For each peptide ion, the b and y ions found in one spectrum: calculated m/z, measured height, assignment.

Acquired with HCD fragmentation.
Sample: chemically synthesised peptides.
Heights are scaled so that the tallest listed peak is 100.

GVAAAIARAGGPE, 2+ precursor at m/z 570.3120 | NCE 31
148.060 42 y1
157.097 31 b2
228.134 71 b3
245.113 35 y2
299.171 38 b4
302.135 12 y3
359.156 3 y4
370.208 30 b5
385.711 5 y8²⁺
421.230 6 y9²⁺
430.193 7 y5
456.749 4 y10²⁺
483.293 9 b6
492.267 3 y11²⁺
554.330 3 b7
586.294 27 y6
657.331 100 y7
710.431 9 b8
770.416 86 y8
781.468 4 b9
838.489 10 b10
841.453 86 y9
895.511 14 b11
912.490 37 y10
983.527 29 y11

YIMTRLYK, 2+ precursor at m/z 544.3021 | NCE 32
147.113 7 y1
277.155 14 b2
310.176 3 y2
406.228 6 y6²⁺
423.260 1 y3
462.770 9 y7²⁺
579.361 3 y4
665.344 8 b5
680.409 17 y5
778.428 6 b6
811.449 100 y6
924.534 16 y7
941.491 6 b7

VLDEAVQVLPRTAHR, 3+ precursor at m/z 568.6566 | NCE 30
175.119 7 y1
213.160 9 b2
328.187 3 b3
369.212 2 y6²⁺
425.754 2 y7²⁺
475.288 2 y8²⁺
539.317 8 y9²⁺
588.852 13 y10²⁺
624.370 17 y11²⁺
627.335 2 b6
688.891 18 y12²⁺
746.405 100 y13²⁺
802.947 20 y14²⁺

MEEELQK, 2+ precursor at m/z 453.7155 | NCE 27
147.113 10 y1
261.090 37 b2
275.171 11 y2
388.255 11 y3
390.133 4 b3
517.298 14 y4
519.176 5 b4
632.260 3 b5
646.341 92 y5
775.383 100 y6

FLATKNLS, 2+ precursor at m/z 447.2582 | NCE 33
106.050 15 y1
219.134 8 y2
261.160 61 b2
332.197 7 b3
333.177 6 y3
433.245 4 b4
461.272 44 y4
561.340 4 b5
562.320 33 y5
633.357 100 y6
675.382 14 b6
746.441 17 y7

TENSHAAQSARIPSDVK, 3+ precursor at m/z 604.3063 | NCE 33
147.113 59 y1
231.098 19 b2
246.181 71 y2
345.140 5 b3
545.293 11 y5
569.231 5 b5
577.271 14 b11²⁺
586.325 16 y11²⁺
621.844 19 y12²⁺
633.813 10 b12²⁺
640.269 11 b6
682.339 5 b13²⁺
690.373 20 y13²⁺
711.306 7 b7
733.889 14 y14²⁺
783.369 100 b15²⁺
790.911 24 y15²⁺
832.903 10 b16²⁺
855.432 14 y16²⁺
972.547 5 y9
1100.606 5 y10
1171.643 7 y11
1242.680 7 y12

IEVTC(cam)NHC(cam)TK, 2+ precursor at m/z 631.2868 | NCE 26
147.113 5 y1
243.134 100 b2
248.160 6 y2
342.202 18 b3
408.191 10 y3
410.165 3 y6²⁺
443.250 7 b4
460.689 23 y7²⁺
510.223 98 y8²⁺
545.250 9 y4
574.745 57 y9²⁺
659.293 13 y5
819.324 26 y6
854.383 4 b7
920.371 80 y7
1019.440 76 y8
1115.461 4 b9
1148.482 14 y9